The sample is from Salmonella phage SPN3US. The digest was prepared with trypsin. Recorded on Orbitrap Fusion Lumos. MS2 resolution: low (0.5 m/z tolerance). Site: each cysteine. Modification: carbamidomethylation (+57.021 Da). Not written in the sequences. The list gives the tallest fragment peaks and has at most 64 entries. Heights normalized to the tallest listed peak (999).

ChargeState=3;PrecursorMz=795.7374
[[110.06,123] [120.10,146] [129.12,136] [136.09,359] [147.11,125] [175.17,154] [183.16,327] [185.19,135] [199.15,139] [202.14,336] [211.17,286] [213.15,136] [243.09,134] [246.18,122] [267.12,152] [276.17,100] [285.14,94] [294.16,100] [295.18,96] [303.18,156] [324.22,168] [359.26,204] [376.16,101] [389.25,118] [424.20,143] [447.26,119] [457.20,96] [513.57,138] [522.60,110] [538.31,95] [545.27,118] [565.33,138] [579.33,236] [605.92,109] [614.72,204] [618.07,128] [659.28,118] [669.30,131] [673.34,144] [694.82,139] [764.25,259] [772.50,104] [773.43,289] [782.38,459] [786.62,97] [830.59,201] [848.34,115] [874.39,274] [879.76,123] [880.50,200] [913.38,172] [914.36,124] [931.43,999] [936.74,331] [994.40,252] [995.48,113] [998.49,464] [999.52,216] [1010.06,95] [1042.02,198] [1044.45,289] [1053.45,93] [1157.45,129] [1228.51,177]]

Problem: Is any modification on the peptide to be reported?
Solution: Nope.

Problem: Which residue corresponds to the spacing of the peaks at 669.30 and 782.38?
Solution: A gap of 113.08 fits leucine or isoleucine (L/I), residue mass 113.08.

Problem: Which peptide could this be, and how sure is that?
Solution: TTLHDTIPDYALIGTNNADIAR (0.99)

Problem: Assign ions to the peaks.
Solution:
mz,ion
175.17,y1
246.18,y2
359.26,y3
545.27,y5
659.28,y6
773.43,y7
874.39,y8
931.43,y9
1044.45,y10
669.30,b6
782.38,b7
994.40,b9
1228.51,b11
457.20,y4-NH3
913.38,y9-H2O
579.33,y11++ or b10++
605.92,b11-H2O++ or y12-H2O++
614.72,b11++ or y12++
1157.45,b10 or y11
110.06,imm(H)
136.09,imm(Y)
995.48,b9 isotope

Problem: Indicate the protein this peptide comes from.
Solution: Putative virion structural protein 21 (SPN3US_0203, G5DEU6), residues 366 to 387.

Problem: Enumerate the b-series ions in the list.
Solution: b6, b7, b9 and b11.

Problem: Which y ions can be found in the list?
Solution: y1, y2, y3, y5, y6, y7, y8, y9 and y10.

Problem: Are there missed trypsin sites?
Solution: It has none.